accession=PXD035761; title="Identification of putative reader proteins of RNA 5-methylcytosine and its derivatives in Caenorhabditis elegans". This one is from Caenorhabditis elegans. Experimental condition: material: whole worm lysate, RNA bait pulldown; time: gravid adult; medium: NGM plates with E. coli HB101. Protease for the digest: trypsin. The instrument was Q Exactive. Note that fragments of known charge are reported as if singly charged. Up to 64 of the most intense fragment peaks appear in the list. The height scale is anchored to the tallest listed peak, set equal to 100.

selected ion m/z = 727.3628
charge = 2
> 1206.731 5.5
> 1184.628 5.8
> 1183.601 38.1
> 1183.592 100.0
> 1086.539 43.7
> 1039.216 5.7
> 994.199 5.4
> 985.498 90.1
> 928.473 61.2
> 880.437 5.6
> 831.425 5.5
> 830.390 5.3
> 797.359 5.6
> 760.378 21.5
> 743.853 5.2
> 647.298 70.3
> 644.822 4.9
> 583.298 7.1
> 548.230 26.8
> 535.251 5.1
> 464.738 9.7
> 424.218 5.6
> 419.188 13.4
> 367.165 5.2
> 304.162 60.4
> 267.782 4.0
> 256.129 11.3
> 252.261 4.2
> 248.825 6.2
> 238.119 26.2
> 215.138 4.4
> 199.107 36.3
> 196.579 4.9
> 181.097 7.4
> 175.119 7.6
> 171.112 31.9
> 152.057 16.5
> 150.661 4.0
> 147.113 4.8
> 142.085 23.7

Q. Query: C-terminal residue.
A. R, arginine.

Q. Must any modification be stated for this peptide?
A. Yes, report acetylation on the N-terminus.

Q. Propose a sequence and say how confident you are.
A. (+42.01)-VEPTGPAIVEDER
Estimated probability: 0.99

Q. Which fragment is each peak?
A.
175.119	y1
304.162	y2
419.188	y3
548.230	y4
647.298	y5
760.378	y6
831.425	y7
928.473	y8
464.738	y8^2
985.498	y9
1086.539	y10
1183.592	y11
142.085	b1
583.298	y11-H2O^2
171.112	PT-CO internal
181.097	PT-H2O internal
199.107	PT internal
238.119	PTG-H2O internal
256.129	PTG internal
424.218	PTGPA internal

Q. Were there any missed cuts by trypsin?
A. There are none.

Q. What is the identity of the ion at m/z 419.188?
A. m/z 419.188 is labelled y3, which refers to the last 3 residues (DER), charge 1+.

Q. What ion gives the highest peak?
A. mz=1183.592; ion=y11; description=the last 11 residues (PTGPAIVEDER), charge 1+